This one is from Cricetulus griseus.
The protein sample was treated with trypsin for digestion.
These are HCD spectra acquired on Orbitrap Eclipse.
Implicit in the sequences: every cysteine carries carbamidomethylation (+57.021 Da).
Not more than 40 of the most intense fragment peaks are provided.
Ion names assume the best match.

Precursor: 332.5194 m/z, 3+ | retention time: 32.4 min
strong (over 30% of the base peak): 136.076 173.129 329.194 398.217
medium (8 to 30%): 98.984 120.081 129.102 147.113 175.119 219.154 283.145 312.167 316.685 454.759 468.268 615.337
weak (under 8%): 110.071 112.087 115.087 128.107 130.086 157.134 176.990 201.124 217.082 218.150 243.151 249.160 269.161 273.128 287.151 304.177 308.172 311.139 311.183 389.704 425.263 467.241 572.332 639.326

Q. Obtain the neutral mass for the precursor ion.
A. A neutral mass of 994.536 Da follows from (m/z − 1.00728) × 3.

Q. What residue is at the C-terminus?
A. Arginine, R.

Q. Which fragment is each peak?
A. y1 at 175.119; y3 at 329.194; y4²⁺ at 243.151; y5²⁺ at 316.685; y6²⁺ at 398.217; y7²⁺ at 454.759; b2 at 201.124; y3-H2O at 311.183; y3-NH3 at 312.167; y4-NH3 at 468.268; y5-NH3 at 615.337; y5-NH3²⁺ at 308.172; y6-NH3²⁺ at 389.704; a2 at 173.129; internal YF-CO at 283.145; internal FR at 304.177; internal YF at 311.139; internal YFR at 467.241; imm R-NH3 at 112.087; imm F at 120.081; imm Y at 136.076

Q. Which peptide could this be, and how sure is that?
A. SLYFRPGR
Confidence: very high, 99%

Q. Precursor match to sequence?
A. +1.5 ppm, based on a calculated m/z of 332.5189.

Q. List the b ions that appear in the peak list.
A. b2.

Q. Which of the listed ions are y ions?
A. y1, y3, y4, y5, y6 and y7.

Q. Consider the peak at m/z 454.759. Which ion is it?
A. The peak at m/z 454.759 belongs to y7²⁺, i.e. the last 7 residues (LYFRPGR), charge 2+.